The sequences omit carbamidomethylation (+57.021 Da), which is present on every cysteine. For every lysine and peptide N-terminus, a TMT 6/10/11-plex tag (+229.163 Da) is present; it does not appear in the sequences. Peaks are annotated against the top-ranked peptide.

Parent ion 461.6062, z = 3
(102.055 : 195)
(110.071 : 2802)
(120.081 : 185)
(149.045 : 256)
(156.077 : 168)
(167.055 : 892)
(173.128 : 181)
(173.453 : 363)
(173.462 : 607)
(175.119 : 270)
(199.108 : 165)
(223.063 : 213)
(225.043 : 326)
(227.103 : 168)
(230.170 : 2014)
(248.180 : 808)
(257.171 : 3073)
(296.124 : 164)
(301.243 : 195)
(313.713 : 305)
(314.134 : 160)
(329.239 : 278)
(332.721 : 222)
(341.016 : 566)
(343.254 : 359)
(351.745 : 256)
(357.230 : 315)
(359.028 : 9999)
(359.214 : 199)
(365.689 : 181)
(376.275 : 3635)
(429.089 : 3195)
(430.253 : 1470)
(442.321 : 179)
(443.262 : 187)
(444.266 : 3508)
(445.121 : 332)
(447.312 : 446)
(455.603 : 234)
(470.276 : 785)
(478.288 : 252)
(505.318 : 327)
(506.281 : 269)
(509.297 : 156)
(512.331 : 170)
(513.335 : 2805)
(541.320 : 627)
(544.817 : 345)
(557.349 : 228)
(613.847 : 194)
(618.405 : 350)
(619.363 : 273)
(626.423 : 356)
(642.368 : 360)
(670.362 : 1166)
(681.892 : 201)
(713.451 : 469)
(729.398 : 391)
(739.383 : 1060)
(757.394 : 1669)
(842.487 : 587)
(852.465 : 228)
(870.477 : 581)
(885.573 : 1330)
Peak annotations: 376.275 y1, 513.335 y2, 257.171 y2++, 626.423 y3, 313.713 y3++, 713.451 y4, 357.230 y4++, 842.487 y5, 470.276 y6++, 329.239 b1, 444.266 b2, 541.320 b3, 670.362 b4, 757.394 b5, 870.477 b6, 739.383 b5-H2O, 852.465 b6-H2O, 301.243 a1, 642.368 a4, 729.398 a5, 455.603 prec-H2O+++, 199.108 internal PE-CO, 227.103 internal PE, 296.124 internal PES-H2O, 314.134 internal PES, 102.055 imm(E), 110.071 imm(H), 230.170 whole tag
Peptide call: VDPESLHK - 0.99
Share of listed intensity explained: 52%
Bonds covered: 7 of 7
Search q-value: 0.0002
Precursor neutral mass: 1381.797 Da
Residues whose order the peaks leave open: none

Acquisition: The sample derives from Homo sapiens. Sample details: material: sperm from semen; clinical group: normal. The peptides result from digestion with trypsin. The instrument was Orbitrap Fusion, and the fragmentation method was HCD.